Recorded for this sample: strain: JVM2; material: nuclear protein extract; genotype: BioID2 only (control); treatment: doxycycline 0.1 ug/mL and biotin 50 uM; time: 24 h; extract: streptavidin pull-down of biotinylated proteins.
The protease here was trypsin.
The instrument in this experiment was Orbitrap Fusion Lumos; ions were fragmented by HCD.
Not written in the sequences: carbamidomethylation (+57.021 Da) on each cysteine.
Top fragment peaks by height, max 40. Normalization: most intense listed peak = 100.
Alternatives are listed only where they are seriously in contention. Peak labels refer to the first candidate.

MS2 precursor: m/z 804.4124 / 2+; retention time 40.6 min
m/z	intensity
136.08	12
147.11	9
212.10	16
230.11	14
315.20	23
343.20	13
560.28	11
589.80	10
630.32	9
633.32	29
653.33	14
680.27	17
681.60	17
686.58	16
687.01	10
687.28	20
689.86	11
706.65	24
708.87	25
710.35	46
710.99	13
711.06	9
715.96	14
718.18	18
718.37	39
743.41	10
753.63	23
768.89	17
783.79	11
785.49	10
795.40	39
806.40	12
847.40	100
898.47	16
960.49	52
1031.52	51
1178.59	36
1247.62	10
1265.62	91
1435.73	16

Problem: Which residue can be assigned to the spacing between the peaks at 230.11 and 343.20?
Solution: The gap equals 113.09 and corresponds to leucine or isoleucine (L/I), which has a residue mass of 113.08.

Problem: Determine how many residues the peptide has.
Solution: 16 amino acid residues.

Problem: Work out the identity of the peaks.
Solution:
* 147.11 = y1
* 653.33 = y6
* 710.35 = y7
* 847.40 = y8
* 960.49 = y9
* 1031.52 = y10
* 1178.59 = y11
* 589.80 = y11 2+
* 1265.62 = y12
* 633.32 = y12 2+
* 689.86 = y13 2+
* 1435.73 = y14
* 718.37 = y14 2+
* 768.89 = y15 2+
* 230.11 = b3
* 343.20 = b4
* 898.47 = b9
* 1247.62 = y12-H2O
* 212.10 = b3-H2O
* 630.32 = b7-H2O
* 743.41 = b8-H2O
* 315.20 = a4
* 795.40 = p-H2O 2+

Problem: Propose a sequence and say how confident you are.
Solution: ATGISFAIHGNFSGTK
Estimated confidence: firm, 99%